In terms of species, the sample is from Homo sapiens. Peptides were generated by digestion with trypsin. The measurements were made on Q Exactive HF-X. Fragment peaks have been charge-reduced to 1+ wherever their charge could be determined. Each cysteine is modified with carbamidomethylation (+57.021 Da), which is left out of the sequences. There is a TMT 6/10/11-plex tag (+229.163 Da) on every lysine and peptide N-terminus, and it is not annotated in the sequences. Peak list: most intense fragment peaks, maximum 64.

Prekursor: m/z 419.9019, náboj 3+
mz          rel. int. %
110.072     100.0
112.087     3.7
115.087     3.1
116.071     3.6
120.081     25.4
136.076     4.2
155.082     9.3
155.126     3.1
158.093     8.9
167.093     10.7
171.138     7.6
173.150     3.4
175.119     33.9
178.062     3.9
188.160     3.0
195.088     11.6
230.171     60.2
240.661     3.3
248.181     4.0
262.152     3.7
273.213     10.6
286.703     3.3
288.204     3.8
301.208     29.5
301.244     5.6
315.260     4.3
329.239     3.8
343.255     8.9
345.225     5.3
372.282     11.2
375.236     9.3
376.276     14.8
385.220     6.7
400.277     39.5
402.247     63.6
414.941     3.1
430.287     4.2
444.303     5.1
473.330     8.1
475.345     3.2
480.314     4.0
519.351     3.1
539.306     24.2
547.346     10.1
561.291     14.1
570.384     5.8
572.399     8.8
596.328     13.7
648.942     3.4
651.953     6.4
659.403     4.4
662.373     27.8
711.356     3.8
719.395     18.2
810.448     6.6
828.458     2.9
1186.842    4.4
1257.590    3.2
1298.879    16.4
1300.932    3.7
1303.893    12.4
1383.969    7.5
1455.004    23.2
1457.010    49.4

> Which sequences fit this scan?
AVFDGHGGIR, 99%

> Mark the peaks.
immonium H 110.072
y(4) 402.247
whole tag 230.171
b(2) 400.277
y(1) 175.119
b(1) 301.208
b(4) 662.373
immonium F 120.081
y(5) 539.306
b(5) 719.395
y(6) 596.328
int. GH 195.088
a(2) 372.282
int. GH-28 167.093
a(1) 273.213
b(3) 547.346
y(1)-17 158.093
y(4)-17 385.220
y(3) 345.225
y(7) 711.356
y(2) 288.204
immonium R-17 112.087
a(3) 519.351

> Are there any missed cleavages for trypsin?
It has none.